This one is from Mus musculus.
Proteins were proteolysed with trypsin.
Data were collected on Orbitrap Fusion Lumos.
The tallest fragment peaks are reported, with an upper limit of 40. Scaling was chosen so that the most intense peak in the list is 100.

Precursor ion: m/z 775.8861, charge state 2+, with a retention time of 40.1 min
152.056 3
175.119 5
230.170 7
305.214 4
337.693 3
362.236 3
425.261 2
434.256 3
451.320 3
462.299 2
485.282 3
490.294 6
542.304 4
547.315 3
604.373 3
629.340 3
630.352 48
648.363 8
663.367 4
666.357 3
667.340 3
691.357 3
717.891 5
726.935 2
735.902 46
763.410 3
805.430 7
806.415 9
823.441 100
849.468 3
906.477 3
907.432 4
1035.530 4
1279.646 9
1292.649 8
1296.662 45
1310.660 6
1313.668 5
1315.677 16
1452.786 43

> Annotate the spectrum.
175.12 y1 +R | 485.28 y5 | 542.30 y6 +G | 629.34 y7 +S | 823.44 y9 +PP | 362.24 b1 +[TMTpro]-G | 490.29 b2 +Q | 547.32 b3 +G | 805.43 y9-H2O | 806.42 y9-NH3 | 906.48 y10-H3PO4 | 630.35 b4-H3PO4 | 462.30 a2 | 305.21 whole tag

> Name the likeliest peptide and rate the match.
1. [TMTpro]-GQGT[Phospho]PPSGPGVGR [almost certain]

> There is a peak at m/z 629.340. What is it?
What appears at m/z 629.340 is y7, namely the last 7 residues (SGPGVGR), charge 1+.

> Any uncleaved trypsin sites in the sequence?
None.

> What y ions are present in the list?
y1, y5, y6, y7 and y9.

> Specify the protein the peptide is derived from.
Histone-lysine N-methyltransferase 2B (Kmt2b, O08550), residues 2076 to 2088; the same sequence is also encoded elsewhere (other genes: 1).